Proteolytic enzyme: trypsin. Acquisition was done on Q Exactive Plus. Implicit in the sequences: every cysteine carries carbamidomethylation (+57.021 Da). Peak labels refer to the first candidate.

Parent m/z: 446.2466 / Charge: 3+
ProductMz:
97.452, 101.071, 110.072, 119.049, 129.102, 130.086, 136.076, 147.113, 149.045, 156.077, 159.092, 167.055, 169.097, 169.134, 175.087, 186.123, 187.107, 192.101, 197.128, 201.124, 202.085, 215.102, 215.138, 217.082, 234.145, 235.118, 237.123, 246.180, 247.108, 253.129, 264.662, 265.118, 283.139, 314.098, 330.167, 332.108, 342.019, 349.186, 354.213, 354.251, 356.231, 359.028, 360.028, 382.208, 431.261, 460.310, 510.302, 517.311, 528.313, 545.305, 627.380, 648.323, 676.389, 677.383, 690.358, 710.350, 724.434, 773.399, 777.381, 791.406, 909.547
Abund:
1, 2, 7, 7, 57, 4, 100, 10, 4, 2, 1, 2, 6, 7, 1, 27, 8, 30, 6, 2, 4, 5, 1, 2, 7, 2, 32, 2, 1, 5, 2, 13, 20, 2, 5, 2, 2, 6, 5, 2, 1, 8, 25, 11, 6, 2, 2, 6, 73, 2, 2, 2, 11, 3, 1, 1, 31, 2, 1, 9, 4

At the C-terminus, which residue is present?
K, lysine.

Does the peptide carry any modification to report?
No, there is none to report.

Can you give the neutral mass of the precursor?
1335.718 Da, i.e. (m/z − 1.00728) × 3.

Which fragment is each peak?
147.113 [y1 +K] | 246.180 [y2 +V] | 431.261 [y4 +GQ] | 528.313 [y5 +P] | 264.662 [y5²⁺] | 627.380 [y6 +V] | 724.434 [y7 +P] | 909.547 [y9 +GK] | 265.118 [b2 +YT] | 710.350 [b6] | 129.102 [y1-H2O] | 130.086 [y1-NH3] | 356.231 [y3-H2O] | 247.108 [b2-H2O] | 791.406 [b7-H2O] | 237.123 [a2] | 169.134 [int. PV-CO] | 186.123 [int. GK] | 197.128 [int. PV] | 283.139 [int. PGQ] | 349.186 [int. YGK] | 382.208 [int. VPGQ] | 101.071 [immonium Q] | 136.076 [immonium Y]

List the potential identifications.
YTYGKPVPGQVK (prob. 0.99)

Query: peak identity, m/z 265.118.
Assignment for m/z 265.118: b2, i.e. the first 2 residues (YT), charge 1+.